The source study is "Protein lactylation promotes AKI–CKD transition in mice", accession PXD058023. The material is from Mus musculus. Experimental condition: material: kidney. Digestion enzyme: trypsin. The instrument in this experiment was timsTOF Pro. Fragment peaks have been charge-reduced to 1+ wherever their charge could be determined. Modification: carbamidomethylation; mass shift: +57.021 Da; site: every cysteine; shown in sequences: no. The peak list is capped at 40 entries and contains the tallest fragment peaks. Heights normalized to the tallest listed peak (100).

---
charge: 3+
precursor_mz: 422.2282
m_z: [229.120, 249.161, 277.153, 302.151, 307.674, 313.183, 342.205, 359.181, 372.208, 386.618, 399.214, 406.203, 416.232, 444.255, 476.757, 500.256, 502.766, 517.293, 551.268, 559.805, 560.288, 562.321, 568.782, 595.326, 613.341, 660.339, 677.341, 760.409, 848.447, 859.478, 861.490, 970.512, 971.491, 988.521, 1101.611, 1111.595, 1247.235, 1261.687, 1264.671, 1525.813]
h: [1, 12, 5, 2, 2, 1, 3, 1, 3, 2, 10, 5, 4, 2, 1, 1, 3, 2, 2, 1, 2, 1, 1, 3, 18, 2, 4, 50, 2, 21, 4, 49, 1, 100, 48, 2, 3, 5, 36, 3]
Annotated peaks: y3 +SHR at 399.214, y4 +K[hydroxyisobutyryl] at 613.341, y5 +F at 760.409, y6 +V at 859.478, y7 +E at 988.521, y8 +I at 1101.611, b2 +YI at 277.153, b3 +E at 406.203, y4-H2O at 595.326, y7-H2O at 970.512, y7-NH3 at 971.491, b6-H2O at 848.447, a2 at 249.161, p-H2O+++ at 416.232, p at 1264.671, int(EV) at 229.120, int(IEV) at 342.205
Possible peptides: {"YIEVFK[hydroxyisobutyryl]SHR": 0.90}
Modifications: hydroxyisobutyrylation on K6
Formula: C59H89N15O16
Precursor error: +1.3 ppm
Matched intensity: 88%
Backbone bonds with an ion: 6 of 8
From protein: Heterogeneous nuclear ribonucleoprotein F (Hnrnpf, Q9Z2X1)
Protein's organism: Mus musculus
Neutral mass: 1263.663 Da
Stretches of unproven order: S7-R9